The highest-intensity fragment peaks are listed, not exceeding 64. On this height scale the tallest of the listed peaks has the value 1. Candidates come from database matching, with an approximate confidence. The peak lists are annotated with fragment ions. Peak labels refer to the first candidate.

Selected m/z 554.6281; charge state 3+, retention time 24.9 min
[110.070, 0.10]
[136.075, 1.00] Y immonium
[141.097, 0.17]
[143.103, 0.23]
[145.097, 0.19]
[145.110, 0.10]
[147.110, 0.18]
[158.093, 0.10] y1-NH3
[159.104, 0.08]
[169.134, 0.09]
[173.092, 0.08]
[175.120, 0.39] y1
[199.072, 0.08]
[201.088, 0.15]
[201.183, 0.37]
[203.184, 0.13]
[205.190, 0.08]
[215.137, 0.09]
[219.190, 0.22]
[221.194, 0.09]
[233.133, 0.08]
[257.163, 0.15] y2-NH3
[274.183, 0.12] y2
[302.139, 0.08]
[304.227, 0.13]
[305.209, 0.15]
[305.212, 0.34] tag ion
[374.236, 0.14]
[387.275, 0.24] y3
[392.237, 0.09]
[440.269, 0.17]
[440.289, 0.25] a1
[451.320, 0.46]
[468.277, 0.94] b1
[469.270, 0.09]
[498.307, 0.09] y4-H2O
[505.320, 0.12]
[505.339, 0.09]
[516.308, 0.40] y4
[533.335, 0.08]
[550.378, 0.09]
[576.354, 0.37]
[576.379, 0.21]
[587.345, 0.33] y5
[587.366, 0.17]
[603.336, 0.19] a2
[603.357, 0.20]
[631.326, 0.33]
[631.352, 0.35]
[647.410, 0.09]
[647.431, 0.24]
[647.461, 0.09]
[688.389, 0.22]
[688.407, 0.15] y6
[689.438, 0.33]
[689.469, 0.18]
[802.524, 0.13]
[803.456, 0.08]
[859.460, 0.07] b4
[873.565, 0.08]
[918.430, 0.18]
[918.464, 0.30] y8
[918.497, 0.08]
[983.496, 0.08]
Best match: [iTRAQ8plex]-YYLDDTAEIVR
Confidence in the match: firm
Precursor error: +0.6 ppm
Explained intensity: 40%
Backbone bonds with an ion: 9 of 10
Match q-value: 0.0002
Neutral mass: 1660.862 Da
Stretches of unproven order: Y2-L3

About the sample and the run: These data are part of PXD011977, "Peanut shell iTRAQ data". Taxon: Arachis hypogaea. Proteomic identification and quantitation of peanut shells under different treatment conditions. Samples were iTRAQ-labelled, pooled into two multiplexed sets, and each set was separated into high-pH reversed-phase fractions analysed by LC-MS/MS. Recorded for this sample: run type: fraction series; material: shell; extract: high-pH reversed-phase peptide fraction; itraq channels: mixed treatment conditions. Cleavage enzyme: trypsin. Instrument for these spectra: TripleTOF 5600.